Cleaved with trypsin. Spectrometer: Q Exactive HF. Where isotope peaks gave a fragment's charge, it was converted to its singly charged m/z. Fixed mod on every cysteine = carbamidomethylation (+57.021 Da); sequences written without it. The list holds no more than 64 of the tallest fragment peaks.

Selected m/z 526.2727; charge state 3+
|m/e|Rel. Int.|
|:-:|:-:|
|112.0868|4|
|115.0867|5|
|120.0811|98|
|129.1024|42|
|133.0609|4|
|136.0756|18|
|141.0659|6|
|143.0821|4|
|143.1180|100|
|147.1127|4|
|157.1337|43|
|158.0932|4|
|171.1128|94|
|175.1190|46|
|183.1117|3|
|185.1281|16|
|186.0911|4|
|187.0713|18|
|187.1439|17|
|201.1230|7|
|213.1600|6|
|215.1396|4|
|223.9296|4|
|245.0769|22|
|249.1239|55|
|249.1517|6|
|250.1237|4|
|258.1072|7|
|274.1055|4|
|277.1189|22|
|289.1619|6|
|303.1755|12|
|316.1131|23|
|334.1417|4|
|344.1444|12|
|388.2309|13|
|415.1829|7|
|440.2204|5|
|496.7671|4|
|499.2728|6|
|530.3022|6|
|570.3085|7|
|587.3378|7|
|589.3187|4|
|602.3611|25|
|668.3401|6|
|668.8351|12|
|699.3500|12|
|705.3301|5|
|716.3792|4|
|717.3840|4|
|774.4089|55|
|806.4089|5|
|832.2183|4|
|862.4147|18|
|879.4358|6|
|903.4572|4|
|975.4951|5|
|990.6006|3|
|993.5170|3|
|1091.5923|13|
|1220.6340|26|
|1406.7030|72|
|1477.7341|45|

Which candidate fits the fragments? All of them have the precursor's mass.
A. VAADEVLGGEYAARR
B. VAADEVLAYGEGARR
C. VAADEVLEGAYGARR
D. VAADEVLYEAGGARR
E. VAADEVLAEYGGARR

Which one? D, VAADEVLYEAGGARR.

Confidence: 0.99
Fragment ions: 143.1180 a2, 171.1128 b2, 1406.7030 y13, 175.1190 y1, 1477.7341 y14, 1220.6340 y11, 316.1131 int(ADE), 245.0769 int(DE), 862.4147 y8-NH3, 187.0713 int(AD), 136.0756 Y immonium, 1091.5923 y10, 699.3500 y7-NH3, 344.1444 int(DEV), 415.1829 int(ADEV), 570.3085 y6-NH3, 587.3378 y6, 258.1072 int(AAD), 668.3401 y12++, 499.2728 y5-NH3, 213.1600 int(VL), 879.4358 y8, 115.0867 int(AA-CO), 975.4951 y9-NH3, 440.2204 y8++, 158.0932 y1-NH3, 143.0821 int(AA), 496.7671 y9++, 112.0868 R-NH3 immonium, 716.3792 y7